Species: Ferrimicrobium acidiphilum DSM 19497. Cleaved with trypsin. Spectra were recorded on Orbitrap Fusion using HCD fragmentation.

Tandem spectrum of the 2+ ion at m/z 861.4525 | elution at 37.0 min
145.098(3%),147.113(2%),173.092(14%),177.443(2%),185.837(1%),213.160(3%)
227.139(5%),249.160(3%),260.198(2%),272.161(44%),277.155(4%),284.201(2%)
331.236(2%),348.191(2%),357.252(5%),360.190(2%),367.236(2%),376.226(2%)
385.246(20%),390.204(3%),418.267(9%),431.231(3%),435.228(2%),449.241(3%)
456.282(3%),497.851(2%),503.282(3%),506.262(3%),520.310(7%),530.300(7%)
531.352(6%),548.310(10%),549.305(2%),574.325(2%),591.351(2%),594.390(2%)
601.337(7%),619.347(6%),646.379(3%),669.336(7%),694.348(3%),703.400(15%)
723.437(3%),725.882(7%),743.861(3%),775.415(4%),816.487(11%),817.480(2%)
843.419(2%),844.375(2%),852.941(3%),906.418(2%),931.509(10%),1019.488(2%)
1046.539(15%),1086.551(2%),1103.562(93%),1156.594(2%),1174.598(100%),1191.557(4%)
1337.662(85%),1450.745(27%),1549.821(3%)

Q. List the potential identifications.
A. TAVLYAGDDLGDISALK
Confidence: 99%

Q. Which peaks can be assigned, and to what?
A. a2 = 145.098 | y1 = 147.113 | b2 = 173.092 | int(VL) = 213.160 | int(LY-CO) = 249.160 | y2 = 260.198 | b3 = 272.161 | int(LY) = 277.155 | y3 = 331.236 | int(LYA) = 348.191 | a4 = 357.252 | b4-H2O = 367.236 | int(VLY) = 376.226 | b4 = 385.246 | y4 = 418.267 | a5 = 520.310 | b5-H2O = 530.300 | y5 = 531.352 | b5 = 548.310 | a6 = 591.351 | b6-H2O = 601.337 | b6 = 619.347 | y6 = 646.379 | y13++ = 669.336 | y7 = 703.400 | y14++ = 725.882 | y15++ = 775.415 | y8 = 816.487 | precursor-NH3++ = 852.941 | b9 = 906.418 | y9 = 931.509 | y10 = 1046.539 | y11 = 1103.562 | y12-H2O = 1156.594 | y12 = 1174.598 | b12 = 1191.557 | y13 = 1337.662 | y14 = 1450.745 | y15 = 1549.821

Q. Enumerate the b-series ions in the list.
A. b2, b3, b4, b5, b6, b9 and b12.